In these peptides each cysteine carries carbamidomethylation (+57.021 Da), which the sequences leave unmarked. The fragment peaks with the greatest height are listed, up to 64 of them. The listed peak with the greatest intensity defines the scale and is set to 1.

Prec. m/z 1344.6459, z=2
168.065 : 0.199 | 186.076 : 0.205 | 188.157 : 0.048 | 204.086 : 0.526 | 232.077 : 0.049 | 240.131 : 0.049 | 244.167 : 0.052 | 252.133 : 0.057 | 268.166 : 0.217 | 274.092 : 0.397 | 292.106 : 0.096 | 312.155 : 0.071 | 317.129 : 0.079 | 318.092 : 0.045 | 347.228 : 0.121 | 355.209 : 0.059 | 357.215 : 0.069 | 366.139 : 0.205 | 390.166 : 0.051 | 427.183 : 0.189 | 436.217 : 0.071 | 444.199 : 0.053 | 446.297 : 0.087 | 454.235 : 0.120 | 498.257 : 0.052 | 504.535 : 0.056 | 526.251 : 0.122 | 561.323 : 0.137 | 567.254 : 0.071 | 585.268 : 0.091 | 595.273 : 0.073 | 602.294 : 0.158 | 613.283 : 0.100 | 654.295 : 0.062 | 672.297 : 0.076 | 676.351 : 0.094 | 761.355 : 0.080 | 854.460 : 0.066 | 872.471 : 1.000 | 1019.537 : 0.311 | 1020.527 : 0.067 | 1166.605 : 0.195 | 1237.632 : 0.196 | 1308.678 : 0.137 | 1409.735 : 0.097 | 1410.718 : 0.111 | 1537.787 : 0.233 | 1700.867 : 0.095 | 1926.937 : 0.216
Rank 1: ATIANMCPEYGATAAFFPVDDVSIK [secure]
Mods: only the fixed ones
Elemental formula: C120H182N28O38S2
Calculated monoisotopic mass: 2687.2611 Da
Bonds covered: 15 of 24
Species: Zalophus californianus
Order not fixed by the main ion series: A1-A4, N5-M6, P8-E9, G11-A12, P18-V19, S23-K25
Fragment assignments: b(3)-H2O = 268.166; PVD internal = 312.155; ANM internal = 317.129; y(3) = 347.228; b(4) = 357.215; PEY internal = 390.166; PVDD internal = 427.183; y(4) = 446.297; b(5)-NH3 = 454.235; PVDDV internal = 526.251; y(5) = 561.323; b(6)-NH3 = 585.268; b(6) = 602.294; PVDDVS internal = 613.283; y(6) = 676.351; y(8)-H2O = 854.460; y(8) = 872.471; y(9) = 1019.537; y(10) = 1166.605; y(11) = 1237.632; y(12) = 1308.678; y(13) = 1409.735; y(15) = 1537.787; y(16) = 1700.867; y(18) = 1926.937

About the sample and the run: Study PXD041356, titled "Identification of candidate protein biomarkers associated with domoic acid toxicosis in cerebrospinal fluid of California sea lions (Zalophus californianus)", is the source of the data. The sample material stems from Zalophus californianus. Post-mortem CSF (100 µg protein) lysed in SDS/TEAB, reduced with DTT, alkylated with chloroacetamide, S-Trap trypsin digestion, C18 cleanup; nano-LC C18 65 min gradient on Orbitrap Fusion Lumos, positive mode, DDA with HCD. The sample: material: cerebrospinal fluid; setting: stranded animals in rehabilitation, collected post-mortem. Protein cleavage by trypsin. Acquired on Orbitrap Fusion Lumos.